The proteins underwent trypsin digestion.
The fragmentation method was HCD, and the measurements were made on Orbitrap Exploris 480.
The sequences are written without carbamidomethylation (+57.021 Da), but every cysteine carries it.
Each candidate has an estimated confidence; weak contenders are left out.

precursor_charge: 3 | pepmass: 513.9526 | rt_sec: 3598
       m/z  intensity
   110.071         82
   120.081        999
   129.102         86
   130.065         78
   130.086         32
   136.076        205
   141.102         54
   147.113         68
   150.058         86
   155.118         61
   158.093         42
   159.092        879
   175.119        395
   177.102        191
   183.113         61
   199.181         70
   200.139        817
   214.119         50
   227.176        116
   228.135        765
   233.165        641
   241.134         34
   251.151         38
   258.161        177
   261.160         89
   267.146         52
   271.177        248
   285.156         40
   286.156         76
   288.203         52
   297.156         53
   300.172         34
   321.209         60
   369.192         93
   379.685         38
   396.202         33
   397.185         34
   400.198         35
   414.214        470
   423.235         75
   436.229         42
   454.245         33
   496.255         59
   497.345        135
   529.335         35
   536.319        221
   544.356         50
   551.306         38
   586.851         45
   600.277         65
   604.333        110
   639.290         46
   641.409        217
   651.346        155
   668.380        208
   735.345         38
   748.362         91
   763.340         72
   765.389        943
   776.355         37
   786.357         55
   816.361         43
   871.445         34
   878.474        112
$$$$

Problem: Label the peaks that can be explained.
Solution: 120.081: immonium F; 129.102: y1-H2O; 130.086: y1-NH3; 136.076: immonium Y; 147.113: y1; 177.102: a2; 200.139: y3-NH3²⁺; 321.209: y5²⁺; 529.335: y8²⁺; 544.356: y4; 586.851: y9²⁺; 639.290: b5; 641.409: y5; 668.380: y10²⁺; 786.357: b6

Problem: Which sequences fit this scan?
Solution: GFYDRFLPQLRK (prob. 99%)

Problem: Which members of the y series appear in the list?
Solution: y1, y4, y5, y8, y9 and y10.

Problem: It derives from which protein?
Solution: 5-formyltetrahydrofolate cyclo-ligase (GQ588_11980, A0A857DL50), residues 141 to 152.

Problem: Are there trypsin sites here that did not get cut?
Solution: Total missed: 2 (after R5 and R11).

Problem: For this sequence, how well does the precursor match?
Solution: Calc. m/z 513.9525, error +0.1 ppm.